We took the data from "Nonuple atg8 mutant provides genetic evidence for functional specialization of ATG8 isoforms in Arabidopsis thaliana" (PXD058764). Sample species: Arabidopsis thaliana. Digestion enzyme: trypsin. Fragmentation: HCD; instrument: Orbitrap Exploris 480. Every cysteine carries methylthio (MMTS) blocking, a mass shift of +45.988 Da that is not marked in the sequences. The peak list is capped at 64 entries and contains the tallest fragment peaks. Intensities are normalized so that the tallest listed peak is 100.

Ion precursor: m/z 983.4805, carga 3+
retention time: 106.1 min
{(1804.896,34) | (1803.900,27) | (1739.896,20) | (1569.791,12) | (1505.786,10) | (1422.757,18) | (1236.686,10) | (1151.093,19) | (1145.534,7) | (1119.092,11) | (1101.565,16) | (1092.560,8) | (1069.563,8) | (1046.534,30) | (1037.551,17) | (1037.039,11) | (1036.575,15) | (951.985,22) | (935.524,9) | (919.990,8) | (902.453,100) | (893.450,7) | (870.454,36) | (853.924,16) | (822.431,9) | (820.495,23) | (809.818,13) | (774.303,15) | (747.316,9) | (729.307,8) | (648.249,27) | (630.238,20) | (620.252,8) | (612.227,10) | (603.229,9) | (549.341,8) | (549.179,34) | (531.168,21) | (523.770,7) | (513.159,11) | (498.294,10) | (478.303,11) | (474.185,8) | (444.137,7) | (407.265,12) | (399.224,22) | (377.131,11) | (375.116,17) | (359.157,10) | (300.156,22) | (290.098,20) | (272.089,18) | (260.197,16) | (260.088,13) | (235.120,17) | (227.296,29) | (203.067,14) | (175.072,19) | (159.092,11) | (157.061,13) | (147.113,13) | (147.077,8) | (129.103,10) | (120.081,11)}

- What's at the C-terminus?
  Lysine, i.e. K.

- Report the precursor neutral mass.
  2947.420 Da, i.e. (m/z − 1.00728) × 3.

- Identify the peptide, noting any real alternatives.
  SSDSGDVVEAVVPHM[Oxidation]GESITDGTLAAFLK
Match confidence: high, 90%
Runners-up: SSDSGDVVEAVVPH[Oxidation]MGESITDGTLAAFLK (very low, 5%)
Localization is not certain.

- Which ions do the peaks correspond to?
  imm F 120.081
y1-H2O 129.103
a2 147.077
y1 147.113
b2-H2O 157.061
b2 175.072
int(SD) 203.067
int(PH) 235.120
int(DSG) 260.088
y2 260.197
b3-H2O 272.089
b3 290.098
int(VEA) 300.156
int(SGDV) 359.157
int(DSGD) 375.116
b4 377.131
int(VVEA) 399.224
y3 407.265
y4 478.303
b6-H2O 531.168
b6 549.179
y5 549.341
a7 620.252
b7-H2O 630.238
b7 648.249
b8-H2O 729.307
b8 747.316
y8 820.495
y16^2+ 853.924
y17-CH4SO^2+ 870.454
y17-H2O^2+ 893.450
y17^2+ 902.453
y18-CH4SO^2+ 919.990
y9 935.524
y18^2+ 951.985
y10 1036.575
y20^2+ 1037.039
y21-CH4SO^2+ 1069.563
y21-H2O^2+ 1092.560
y21^2+ 1101.565
y22-CH4SO^2+ 1119.092
b12 1145.534
y22^2+ 1151.093
y12 1236.686
y14 1422.757
y15-CH4SO 1505.786
y15 1569.791
y17-CH4SO 1739.896
y17 1803.900
y17 iso1 1804.896